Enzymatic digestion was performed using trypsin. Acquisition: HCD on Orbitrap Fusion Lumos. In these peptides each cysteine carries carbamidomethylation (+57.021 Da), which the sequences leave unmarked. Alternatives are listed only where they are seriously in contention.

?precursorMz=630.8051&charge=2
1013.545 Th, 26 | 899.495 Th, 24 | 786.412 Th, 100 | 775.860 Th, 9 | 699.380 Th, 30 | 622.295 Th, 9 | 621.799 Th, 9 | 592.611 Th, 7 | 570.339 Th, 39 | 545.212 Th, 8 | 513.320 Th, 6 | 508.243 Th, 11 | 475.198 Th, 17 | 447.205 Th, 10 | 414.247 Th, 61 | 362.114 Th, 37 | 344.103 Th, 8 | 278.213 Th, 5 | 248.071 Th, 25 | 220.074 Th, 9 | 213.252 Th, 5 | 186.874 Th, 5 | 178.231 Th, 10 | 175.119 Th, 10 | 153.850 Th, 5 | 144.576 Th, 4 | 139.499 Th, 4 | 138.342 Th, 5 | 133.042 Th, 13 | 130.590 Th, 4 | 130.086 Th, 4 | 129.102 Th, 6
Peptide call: CSNLSEGVPAAR
Match confidence: 99%
Modified residues: only the fixed ones | Monoisotopic mass: 1259.5928 Da | Share of listed intensity explained: 83% | Bond coverage: 8 of 11 | Measured neutral mass: 1259.596 Da | Residues whose order the peaks leave open: C1-S2, P9-A11
Peak annotations:
1013.545 Th, 26 [y10] | 899.495 Th, 24 [y9] | 786.412 Th, 100 [y8] | 775.860 Th, 9 [unknown] | 699.380 Th, 30 [y7] | 622.295 Th, 9 [prec-NH3^2] | 621.799 Th, 9 [prec-H2O^2] | 592.611 Th, 7 [unknown] | 570.339 Th, 39 [y6] | 545.212 Th, 8 [unknown] | 513.320 Th, 6 [y5] | 508.243 Th, 11 [unknown] | 475.198 Th, 17 [b4] | 447.205 Th, 10 [a4] | 414.247 Th, 61 [y4] | 362.114 Th, 37 [b3] | 344.103 Th, 8 [b3-H2O] | 278.213 Th, 5 [unknown] | 248.071 Th, 25 [b2] | 220.074 Th, 9 [a2] | 213.252 Th, 5 [unknown] | 186.874 Th, 5 [unknown] | 178.231 Th, 10 [unknown] | 175.119 Th, 10 [y1] | 153.850 Th, 5 [unknown] | 144.576 Th, 4 [unknown] | 139.499 Th, 4 [unknown] | 138.342 Th, 5 [unknown] | 133.042 Th, 13 [a1] | 130.590 Th, 4 [unknown] | 130.086 Th, 4 [unknown] | 129.102 Th, 6 [unknown]